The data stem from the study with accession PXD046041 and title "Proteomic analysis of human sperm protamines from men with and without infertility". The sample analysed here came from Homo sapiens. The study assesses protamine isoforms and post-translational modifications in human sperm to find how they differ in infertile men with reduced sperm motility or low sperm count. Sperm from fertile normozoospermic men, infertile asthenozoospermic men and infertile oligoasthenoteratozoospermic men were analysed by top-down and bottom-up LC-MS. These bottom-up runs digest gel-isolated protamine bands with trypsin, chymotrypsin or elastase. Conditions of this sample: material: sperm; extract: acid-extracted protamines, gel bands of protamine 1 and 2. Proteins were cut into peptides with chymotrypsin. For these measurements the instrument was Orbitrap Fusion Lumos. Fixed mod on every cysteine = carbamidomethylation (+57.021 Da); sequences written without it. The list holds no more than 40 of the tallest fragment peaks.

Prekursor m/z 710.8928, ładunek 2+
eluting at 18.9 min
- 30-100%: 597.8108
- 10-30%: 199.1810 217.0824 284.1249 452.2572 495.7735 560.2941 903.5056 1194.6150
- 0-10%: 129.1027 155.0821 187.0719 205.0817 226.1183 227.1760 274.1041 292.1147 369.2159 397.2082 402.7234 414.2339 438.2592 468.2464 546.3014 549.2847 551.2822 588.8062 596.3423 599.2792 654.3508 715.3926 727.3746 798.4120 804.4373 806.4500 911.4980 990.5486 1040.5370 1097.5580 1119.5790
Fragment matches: y2 at 205.0817 | y3 at 292.1147 | y6 at 599.2792 | y7 at 727.3746 | y8 at 798.4120 | y9 at 911.4980 | y10 at 1040.5370 | y11 at 1097.5580 | y11²⁺ at 549.2847 | y12 at 1194.6150 | y12²⁺ at 597.8108 | y13²⁺ at 654.3508 | b2 at 227.1760 | y2-H2O at 187.0719 | y3-H2O at 274.1041 | y12-H2O²⁺ at 588.8062 | a2 at 199.1810 | int(PG) at 155.0821 | int(SE) at 217.0824 | int(PGE) at 284.1249 | int(LPGE) at 397.2082 | int(PGELA) at 468.2464 | int(PGELAK) at 596.3423
Candidate sequences:
1. LLPGELAKHAVSEG, probability 99%
Chemical formula: C63H105N17O20; Error: -0.8 ppm; Intensity explained: 72%; Precursor neutral mass: 1419.771 Da; Stretches of unproven order: H9-V11, E13-G14